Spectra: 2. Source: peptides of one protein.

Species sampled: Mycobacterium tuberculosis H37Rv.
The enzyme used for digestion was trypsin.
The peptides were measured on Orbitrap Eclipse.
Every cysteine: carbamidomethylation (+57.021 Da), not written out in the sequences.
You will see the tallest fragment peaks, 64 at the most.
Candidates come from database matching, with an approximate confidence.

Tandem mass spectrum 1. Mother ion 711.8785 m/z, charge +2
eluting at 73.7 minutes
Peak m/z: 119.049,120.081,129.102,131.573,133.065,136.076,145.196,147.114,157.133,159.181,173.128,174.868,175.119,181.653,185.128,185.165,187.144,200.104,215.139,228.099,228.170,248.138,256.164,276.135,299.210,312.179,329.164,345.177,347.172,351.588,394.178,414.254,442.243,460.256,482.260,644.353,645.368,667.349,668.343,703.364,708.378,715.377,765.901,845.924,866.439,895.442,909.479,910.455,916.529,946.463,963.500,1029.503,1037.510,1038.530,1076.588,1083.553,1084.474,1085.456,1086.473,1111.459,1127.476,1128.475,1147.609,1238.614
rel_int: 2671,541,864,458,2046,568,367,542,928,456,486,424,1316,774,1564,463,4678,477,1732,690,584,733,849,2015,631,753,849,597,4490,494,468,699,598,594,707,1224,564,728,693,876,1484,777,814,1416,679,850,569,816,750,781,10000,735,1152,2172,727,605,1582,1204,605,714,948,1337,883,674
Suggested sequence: QFAIPGTPGLEHR, 0.99
Peak labels: 175.119 (y1), 312.179 (y2), 708.378 (y6), 963.500 (y9), 1076.588 (y10), 276.135 (b2), 347.172 (b3), 460.256 (b4), 715.377 (b7), 329.164 (b3-H2O), 442.243 (b4-H2O), 248.138 (a2), 703.364 (prec-NH3(2+)), 120.081 (F immonium)

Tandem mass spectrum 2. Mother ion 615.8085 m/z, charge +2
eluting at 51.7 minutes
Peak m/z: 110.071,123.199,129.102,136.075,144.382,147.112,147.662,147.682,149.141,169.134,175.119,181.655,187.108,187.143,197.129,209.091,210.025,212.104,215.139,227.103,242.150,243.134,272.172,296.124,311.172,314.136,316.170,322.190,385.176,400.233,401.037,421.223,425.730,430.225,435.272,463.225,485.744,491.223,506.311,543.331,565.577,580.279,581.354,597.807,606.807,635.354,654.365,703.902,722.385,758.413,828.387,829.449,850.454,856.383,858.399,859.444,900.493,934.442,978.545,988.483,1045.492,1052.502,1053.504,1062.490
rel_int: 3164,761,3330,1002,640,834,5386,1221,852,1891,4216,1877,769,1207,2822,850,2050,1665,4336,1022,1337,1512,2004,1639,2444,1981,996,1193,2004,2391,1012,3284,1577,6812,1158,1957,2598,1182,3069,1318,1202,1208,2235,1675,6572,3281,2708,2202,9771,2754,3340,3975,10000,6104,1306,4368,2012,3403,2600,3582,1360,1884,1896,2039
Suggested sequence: ELEHSEAFIR, 0.99
Peak labels: 175.119 (y1), 435.272 (y3), 506.311 (y4), 635.354 (y5), 722.385 (y6), 859.444 (y7), 430.225 (y7(2+)), 988.483 (y8), 243.134 (b2), 421.223 (y7-H2O(2+)), 485.744 (y8-H2O(2+)), 491.223 (b4-H2O), 215.139 (a2), 606.807 (prec-H2O(2+)), 110.071 (H immonium)
Likely also present: RPPDSSSEPVVGATVKPGDHVAVR/4 at m/z 615.08, with 581.354 (y5), 850.454 (y8), 856.383 (b8), 978.545 (y9), 1052.502 (b10)

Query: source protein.
2-oxoglutarate oxidoreductase subunit KorA (korA, O53182).

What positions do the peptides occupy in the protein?
ELEHSEAFIR (196-205), QFAIPGTPGLEHR (466-478).

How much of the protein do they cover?
Sequence coverage is 4% (23 of 653 residues).